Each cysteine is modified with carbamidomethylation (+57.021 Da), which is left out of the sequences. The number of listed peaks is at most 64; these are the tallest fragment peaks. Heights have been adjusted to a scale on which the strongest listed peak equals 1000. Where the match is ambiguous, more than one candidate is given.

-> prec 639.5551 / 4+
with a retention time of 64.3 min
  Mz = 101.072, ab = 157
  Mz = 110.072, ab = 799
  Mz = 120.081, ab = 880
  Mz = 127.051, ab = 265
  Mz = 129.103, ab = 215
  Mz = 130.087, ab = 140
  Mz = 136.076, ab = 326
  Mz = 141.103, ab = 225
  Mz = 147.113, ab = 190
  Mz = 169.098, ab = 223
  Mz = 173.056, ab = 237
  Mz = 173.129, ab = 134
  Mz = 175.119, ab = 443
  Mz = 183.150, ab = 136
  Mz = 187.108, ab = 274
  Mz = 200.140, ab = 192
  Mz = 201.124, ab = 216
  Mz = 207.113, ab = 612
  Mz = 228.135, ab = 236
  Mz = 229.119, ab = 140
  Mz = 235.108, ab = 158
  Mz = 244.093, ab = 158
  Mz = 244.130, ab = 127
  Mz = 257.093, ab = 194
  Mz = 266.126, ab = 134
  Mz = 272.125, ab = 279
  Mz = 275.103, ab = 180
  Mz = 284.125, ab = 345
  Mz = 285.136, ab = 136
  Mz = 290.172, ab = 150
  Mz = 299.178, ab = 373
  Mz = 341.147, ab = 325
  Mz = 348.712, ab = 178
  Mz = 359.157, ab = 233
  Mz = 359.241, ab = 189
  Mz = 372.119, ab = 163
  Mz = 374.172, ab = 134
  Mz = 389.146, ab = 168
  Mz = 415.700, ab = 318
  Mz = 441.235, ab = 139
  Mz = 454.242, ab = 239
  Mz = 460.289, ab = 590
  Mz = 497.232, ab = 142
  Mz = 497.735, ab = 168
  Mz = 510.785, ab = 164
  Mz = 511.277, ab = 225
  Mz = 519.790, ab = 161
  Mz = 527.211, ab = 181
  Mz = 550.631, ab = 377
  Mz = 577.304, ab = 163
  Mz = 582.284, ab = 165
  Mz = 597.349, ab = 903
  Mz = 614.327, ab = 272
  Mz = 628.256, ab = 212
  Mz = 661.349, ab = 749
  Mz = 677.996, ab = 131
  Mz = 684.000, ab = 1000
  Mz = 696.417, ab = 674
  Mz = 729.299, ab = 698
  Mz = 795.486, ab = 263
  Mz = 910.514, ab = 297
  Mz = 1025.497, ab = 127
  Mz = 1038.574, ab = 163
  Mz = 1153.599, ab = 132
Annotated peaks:
175.12	y1 +R
359.24	y3 +AL
460.29	y4 +T
597.35	y5 +H
299.18	y5(2+)
696.42	y6 +V
348.71	y6(2+)
795.49	y7 +V
910.51	y8 +D
1038.57	y9 +Q
519.79	y9(2+)
1153.60	y10 +D
577.30	y10(2+)
661.35	y12(2+) +PA
441.24	y12(3+)
1025.50	y18(2+)
684.00	y18(3+)
173.06	b2 +GD
272.13	b3 +V
359.16	b4 +S
290.17	y5-H2O(2+)
510.79	y9-H2O(2+)
511.28	y9-NH3(2+)
341.15	b4-H2O
244.13	a3
141.10	int PA-CO
169.10	int PA
187.11	int VS
207.11	int SF-CO
235.11	int SF
244.09	int DQ
284.13	int DPA
454.24	int PGGK[GG]
527.21	int PADQD
729.30	int PGGK[GG]CD
101.07	immonium Q
110.07	immonium H
120.08	immonium F
Plausible peptides:
  GDVSFPGGK[GG]CDPADQDVVHTALR, 0.99
Mods: a diglycine remnant of ubiquitin on K9; Calculated monoisotopic mass: 2554.1870 Da; Precursor mass error: +1.7 ppm; Bonds covered: 14 of 22; Protein: Mitochondrial coenzyme A diphosphatase NUDT8 (NUDT8, Q8WV74); Position in protein: 62-84; Protein's organism: Homo sapiens; Precursor neutral mass: 2554.191 Da; Stretches of unproven order: G1-D2, P6-D11, P12-A13, A21-L22

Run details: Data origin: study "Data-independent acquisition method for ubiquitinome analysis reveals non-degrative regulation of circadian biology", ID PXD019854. Organism of origin: Homo sapiens. Recorded for this sample: strain: U2OS; material: cells; treatment: MG132 (proteasome inhibitor); dose: 10 µM; time: 4 h; medium: DMEM with 10% fetal bovine serum; extract: diGly (K-ε-GG) antibody enrichment; fraction: pool P2. Digested with trypsin. For these measurements the instrument was Q Exactive and fragmentation was done by HCD.